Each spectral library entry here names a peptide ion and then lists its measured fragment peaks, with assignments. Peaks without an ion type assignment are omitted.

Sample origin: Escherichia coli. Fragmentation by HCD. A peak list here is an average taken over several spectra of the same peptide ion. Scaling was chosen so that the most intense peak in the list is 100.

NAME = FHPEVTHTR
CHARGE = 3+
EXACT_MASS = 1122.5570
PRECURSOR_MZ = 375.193
84.045;42 <Imm-E-H2O>,
102.055;10 <Imm-E>,
110.072;100 <Imm-H>,
120.081;28 <Imm-F>,
158.092;9 <y1-NH3>,
175.119;47 <y1>,
199.108;39 <internal PE-CO>,
207.116;9 <y3^2>,
227.102;50 <internal PE>,
257.139;38 <a2>,
276.167;17 <y2>,
285.134;80 <b2>,
326.170;28 <y8^3>,
363.178;11 <y6-NH3^2>,
411.217;9 <y7-H2O^2>,
413.225;21 <y3>,
420.222;53 <y7^2>,
514.272;38 <y4>,
613.341;51 <y5>,
742.383;42 <y6>
Confidence: confident, 99%

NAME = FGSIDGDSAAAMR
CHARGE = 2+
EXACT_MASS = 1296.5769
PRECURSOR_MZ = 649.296
104.053;25 <Imm-M>,
112.087;23 <Imm-R-NH3>,
120.081;100 <Imm-F>,
175.119;63 <y1>,
205.097;41 <b2>,
274.120;33 <b3-H2O>,
292.129;42 <b3>,
606.301;31 <y6>,
778.352;50 <y8>,
893.378;84 <y9>
Confidence: confident, 99%

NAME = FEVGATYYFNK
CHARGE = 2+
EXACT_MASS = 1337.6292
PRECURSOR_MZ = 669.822
102.055;12 <Imm-E>,
120.081;100 <Imm-F>,
129.102;49 <y1-H2O>,
130.086;11 <y1-NH3>,
136.075;30 <Imm-Y>,
147.113;20 <y1>,
157.097;11 <internal VG>,
228.134;8 <internal VGA>,
249.123;73 <a2>,
261.155;16 <y2>,
277.118;72 <b2>,
408.225;15 <y3>,
571.287;14 <y4>,
835.402;11 <y6>,
906.438;14 <y7>,
963.458;22 <y8>,
1062.524;14 <y9>
Confidence: confident, 99%

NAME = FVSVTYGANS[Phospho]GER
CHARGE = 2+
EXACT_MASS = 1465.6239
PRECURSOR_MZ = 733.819
120.081;100 <Imm-F>,
136.076;12 <Imm-Y>,
175.119;20 <y1>,
219.149;98 <a2>,
247.144;44 <b2>,
270.145;9 <internal SVT-H2O>,
288.155;11 <internal SVT>,
316.165;43 <b3-H2O>,
334.176;22 <b3>,
361.181;18 <y3>,
415.233;6 <b4-H2O>,
544.247;8 <y5-H3PO4>,
615.284;7 <y6-H3PO4>,
672.305;42 <y7-H3PO4>,
770.283;30 <y7>,
835.369;39 <y8-H3PO4>,
933.345;16 <y8>,
936.416;61 <y9-H3PO4>,
1034.393;24 <y9>,
1035.489;11 <y10-H3PO4>,
1122.518;54 <y11-H3PO4>,
1220.493;19 <y11>
Confidence: confident, 99%

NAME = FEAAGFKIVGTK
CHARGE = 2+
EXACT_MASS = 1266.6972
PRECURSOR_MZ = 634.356
102.056;8 <Imm-E>,
120.081;100 <Imm-F>,
129.103;38 <y1-H2O>,
130.087;11 <y1-NH3>,
147.113;22 <y1>,
173.093;3 <internal EA-CO>,
201.088;4 <internal EA>,
248.161;7 <y2>,
249.124;74 <a2>,
277.119;69 <b2>,
305.183;15 <y3>,
348.156;32 <b3>,
404.253;14 <y4>,
425.262;9 <y8^2>,
460.783;10 <y9^2>,
496.302;31 <y10^2>,
517.336;11 <y5>,
551.816;9 <y11-H2O^2>,
560.825;12 <y11^2>,
645.429;11 <y6>,
792.497;8 <y7>,
849.523;35 <y8>,
920.560;20 <y9>,
991.595;44 <y10>,
1120.635;4 <y11>
Confidence: confident, 99%